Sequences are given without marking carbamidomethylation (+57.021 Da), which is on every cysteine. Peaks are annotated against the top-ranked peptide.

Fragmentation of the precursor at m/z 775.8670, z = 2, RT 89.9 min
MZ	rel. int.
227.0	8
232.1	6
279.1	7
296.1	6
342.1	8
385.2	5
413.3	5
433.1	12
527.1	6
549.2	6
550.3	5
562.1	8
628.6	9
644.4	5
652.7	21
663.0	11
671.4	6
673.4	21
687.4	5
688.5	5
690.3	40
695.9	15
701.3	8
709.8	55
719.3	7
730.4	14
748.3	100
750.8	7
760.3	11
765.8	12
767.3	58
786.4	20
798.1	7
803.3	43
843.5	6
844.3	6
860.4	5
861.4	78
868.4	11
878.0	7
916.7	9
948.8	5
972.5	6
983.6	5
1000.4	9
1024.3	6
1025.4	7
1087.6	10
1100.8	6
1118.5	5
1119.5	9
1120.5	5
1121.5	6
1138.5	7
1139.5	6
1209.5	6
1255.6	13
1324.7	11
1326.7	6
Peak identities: 296.1 (y2), 433.1 (y3), 562.1 (y4), 748.3 (y6), 861.4 (y7), 1024.3 (y8), 1138.5 (y9), 1209.5 (y10), 1324.7 (y11), 663.0 (y11^2), 719.3 (y12^2), 227.0 (b2), 342.1 (b3), 413.3 (b4), 527.1 (b5), 690.3 (b6), 803.3 (b7), 860.4 (b8), 1118.5 (b10), 1255.6 (b11), 628.6 (b11^2), 709.8 (b12^2), 279.1 (y2-17), 1121.5 (y9-17), 786.4 (b7-17), 972.5 (b9-17), 385.2 (a4), 673.4 (b6-17 or y5-18), 1139.5 (y9 13C)
Interpretation: ILDANYIGEEHYN
Conf.: near certain, 99%
Theoretical neutral mass: 1549.7049 Da
Share of listed intensity explained: 64%
Bond coverage: 12 of 12
Protein's organism: Desulfococcus multivorans
Termini: one end was not made by the enzyme

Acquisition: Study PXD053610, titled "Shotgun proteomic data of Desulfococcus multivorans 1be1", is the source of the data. Origin (species): Desulfococcus multivorans DSM 2059. Experimental condition: strain: 1be1 (DSM 2059); material: cells; extract: whole-cell lysate, tryptic digest (soluble proteins, shotgun). Protease used: trypsin. Instrument for these spectra: Bruker Daltonics amaZon series. Low-resolution MS/MS; allow 0.5 m/z on fragment masses.